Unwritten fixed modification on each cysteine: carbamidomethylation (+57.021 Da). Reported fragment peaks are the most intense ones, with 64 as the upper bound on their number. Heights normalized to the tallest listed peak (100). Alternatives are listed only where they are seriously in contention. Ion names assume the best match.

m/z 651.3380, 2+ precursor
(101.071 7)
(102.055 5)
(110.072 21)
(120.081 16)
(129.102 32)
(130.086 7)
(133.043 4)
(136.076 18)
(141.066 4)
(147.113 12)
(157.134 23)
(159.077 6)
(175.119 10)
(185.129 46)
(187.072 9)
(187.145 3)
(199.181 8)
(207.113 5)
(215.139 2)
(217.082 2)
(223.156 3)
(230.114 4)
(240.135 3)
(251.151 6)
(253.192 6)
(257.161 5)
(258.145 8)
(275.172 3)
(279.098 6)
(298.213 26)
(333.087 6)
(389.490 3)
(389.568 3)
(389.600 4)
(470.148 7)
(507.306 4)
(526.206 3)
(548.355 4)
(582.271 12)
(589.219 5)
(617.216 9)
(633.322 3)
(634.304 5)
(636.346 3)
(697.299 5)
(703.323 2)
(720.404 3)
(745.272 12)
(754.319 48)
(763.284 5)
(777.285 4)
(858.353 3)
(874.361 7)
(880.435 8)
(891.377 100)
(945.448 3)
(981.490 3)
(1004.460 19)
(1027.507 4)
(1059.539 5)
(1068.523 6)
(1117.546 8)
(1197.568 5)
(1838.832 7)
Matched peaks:
101.071  immonium Q
110.072  immonium H
120.081  immonium F
129.102  y1-H2O+
130.086  y1-NH3+
133.043  immonium C(cam)
147.113  y1+
157.134  a2+
185.129  b2+
223.156  IH-CO internal
251.151  IH internal
257.161  y2-H2O+
258.145  y2-NH3+
275.172  y2+
298.213  b3+
333.087  GDC internal
470.148  HGDC internal
548.355  b5+
582.271  y4+
697.299  y5+
720.404  b7+
754.319  y6+
880.435  b8+
891.377  y7+
1004.460  y8+
1027.507  b9+
1117.546  y9+
Putative peptide: ALLIHGDCFQK
Confidence: almost certain
Other contenders: none
Modified residues: only the fixed ones; Chemical formula: C58H92N16O16S; Monoisotopic mass: 1300.6598 Da; Share of listed intensity explained: 69%; Cleavages seen: 9 of 10; From protein: Methyltransferase (FUT82_07570, A0A0B7H050); Precursor neutral mass: 1300.661 Da; Stretches of unproven order: A1-L2

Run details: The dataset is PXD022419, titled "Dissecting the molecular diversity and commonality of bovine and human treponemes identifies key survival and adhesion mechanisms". The sample: organism: Treponema phagedenis; material: cell pellet. Proteins were digested with trypsin. MS instrument: Q Exactive.